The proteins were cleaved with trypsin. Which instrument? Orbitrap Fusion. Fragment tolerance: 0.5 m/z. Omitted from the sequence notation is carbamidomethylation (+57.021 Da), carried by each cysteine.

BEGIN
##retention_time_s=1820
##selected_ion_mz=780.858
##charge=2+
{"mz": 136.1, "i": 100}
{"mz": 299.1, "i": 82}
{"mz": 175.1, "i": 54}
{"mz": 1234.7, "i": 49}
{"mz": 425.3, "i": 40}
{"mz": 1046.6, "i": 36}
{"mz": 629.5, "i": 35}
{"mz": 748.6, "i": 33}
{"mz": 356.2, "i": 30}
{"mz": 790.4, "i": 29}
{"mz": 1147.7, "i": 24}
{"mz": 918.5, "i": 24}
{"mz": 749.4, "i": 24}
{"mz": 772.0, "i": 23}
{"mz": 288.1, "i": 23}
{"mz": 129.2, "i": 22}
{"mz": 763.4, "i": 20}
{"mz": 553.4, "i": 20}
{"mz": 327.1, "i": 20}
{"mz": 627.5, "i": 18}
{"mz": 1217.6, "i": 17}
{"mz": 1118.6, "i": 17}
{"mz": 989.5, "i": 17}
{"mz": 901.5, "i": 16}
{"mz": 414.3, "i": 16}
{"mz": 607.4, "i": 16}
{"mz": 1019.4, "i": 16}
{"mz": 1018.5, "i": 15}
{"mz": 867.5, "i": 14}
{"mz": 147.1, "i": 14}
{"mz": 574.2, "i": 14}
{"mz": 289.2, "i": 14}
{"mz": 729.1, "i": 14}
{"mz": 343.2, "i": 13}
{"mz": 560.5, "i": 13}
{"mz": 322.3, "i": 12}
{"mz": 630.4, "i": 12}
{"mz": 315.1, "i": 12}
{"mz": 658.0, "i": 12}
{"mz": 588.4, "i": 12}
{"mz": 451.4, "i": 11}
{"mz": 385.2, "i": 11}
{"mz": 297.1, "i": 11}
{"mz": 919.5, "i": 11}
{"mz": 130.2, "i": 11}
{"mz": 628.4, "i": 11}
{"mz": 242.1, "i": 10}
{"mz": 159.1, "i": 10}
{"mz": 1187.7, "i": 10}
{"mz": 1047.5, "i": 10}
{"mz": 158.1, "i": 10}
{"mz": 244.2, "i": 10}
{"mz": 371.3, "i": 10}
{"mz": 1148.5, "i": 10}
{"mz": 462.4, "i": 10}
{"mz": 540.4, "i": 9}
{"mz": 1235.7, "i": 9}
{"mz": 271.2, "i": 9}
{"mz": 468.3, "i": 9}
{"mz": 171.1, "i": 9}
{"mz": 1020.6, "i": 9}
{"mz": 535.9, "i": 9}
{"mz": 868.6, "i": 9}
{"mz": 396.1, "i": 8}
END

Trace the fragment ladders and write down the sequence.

Precursor m/z 780.858 at 2+ works out to 1559.701 Da neutral mass.

Start at 19.018 (water plus a proton) and follow the y series from the C-terminus:
y1 175.1: +156.1 = R
y2 288.1: +113.0 = L/I
y3 425.3: +137.2 = H
y4 540.4: +115.1 = D
y5 627.5: +87.1 = S
y6 790.4: +162.9 = Y
y7 918.5: +128.1 = K/Q
y8 989.5: +71.0 = A
y9 1046.6: +57.1 = G
y10 1147.7: +101.1 = T
y11 1234.7: +87.0 = S
MH+ - last y ion: 326.0 = tentatively Y + Y

The b series is read from the N-terminus and starts from a proton (1.007):
b2 327.1: +326.1 = tentatively Y + Y
b3 414.3: +87.2 = S

Sequence with mass gaps: [gap 326.1]STGA(K/Q)YSDHLR. L stands for leucine or isoleucine, which have the same mass.

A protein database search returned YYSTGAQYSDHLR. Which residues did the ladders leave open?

Gap 326.1 -> YY (326.127)
Its calculated mass is 1559.700 Da, and the precursor gives 1559.701.

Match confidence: 99%
Peak identities:
158.1 → y1-NH3
175.1 → y1
271.2 → y2-NH3
288.1 → y2
299.1 → a2
327.1 → b2
396.1 → b3-H2O
414.3 → b3
425.3 → y3
540.4 → y4
627.5 → y5
772.0 → precursor-H2O^2+
790.4 → y6
901.5 → y7-NH3
918.5 → y7
919.5 → y7 13C
989.5 → y8
1046.6 → y9
1047.5 → y9 13C
1147.7 → y10
1148.5 → y10 13C
1217.6 → y11-NH3
1234.7 → y11
1235.7 → y11 13C